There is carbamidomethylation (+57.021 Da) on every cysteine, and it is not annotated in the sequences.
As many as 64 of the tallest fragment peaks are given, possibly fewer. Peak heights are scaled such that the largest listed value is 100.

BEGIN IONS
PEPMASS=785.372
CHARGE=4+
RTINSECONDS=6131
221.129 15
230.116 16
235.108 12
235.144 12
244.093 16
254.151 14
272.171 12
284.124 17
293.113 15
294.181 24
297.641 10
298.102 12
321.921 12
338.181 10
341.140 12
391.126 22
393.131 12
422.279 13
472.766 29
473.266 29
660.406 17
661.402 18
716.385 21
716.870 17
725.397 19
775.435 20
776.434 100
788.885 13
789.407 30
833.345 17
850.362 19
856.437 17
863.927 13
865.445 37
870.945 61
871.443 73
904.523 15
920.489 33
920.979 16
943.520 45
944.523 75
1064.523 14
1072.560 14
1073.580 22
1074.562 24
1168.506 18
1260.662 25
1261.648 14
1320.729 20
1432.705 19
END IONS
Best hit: AYTEQADAFGNMVYEQSESLKPAADKFK
Estimated probability: 90%
Could also be: none in contention
Mods: none | Theoretical neutral mass: 3137.4652 Da | Matched intensity: 39% | Cleavages seen: 11 of 27 | Source protein: Periplasmic chaperone PpiD (ppiD, Q1LM65) | Residues: 400-427 | Organism: Cupriavidus metallidurans | Observed mass: 3137.459 Da | Order taken from the database: A1-Y2, T3-A8, F9-N11, E15-Q16, S17-L20, P22-D25, F27-K28
Peak identities:
m/z 294.181: y2
m/z 422.279: y3
m/z 776.434: y7
m/z 904.523: y8
m/z 1320.729: y12
m/z 789.407: y14²⁺
m/z 870.945: y15²⁺
m/z 920.489: y16²⁺
m/z 235.108: b2
m/z 850.362: b8
m/z 1168.506: b11
m/z 716.385: y13-NH3²⁺
m/z 833.345: b8-NH3
m/z 871.443: y15²⁺ M+1

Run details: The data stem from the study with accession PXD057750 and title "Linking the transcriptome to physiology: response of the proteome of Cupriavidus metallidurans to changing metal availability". The biological material was derived from Cupriavidus metallidurans CH34. Cupriavidus metallidurans CH34 and its plasmid-free derivative AE104 were challenged with a toxic metal mix or starved of metals with EDTA and compared with untreated controls. Label-free bottom-up proteomics measured the proteome changes after 3 hours (1.5 cell duplications), in soluble and membrane fractions. Sample conditions: medium: Tris-buffered mineral salt medium with sodium gluconate. The protease here was trypsin. Tandem mass spectra were obtained on Orbitrap Exploris 480 by means of HCD fragmentation.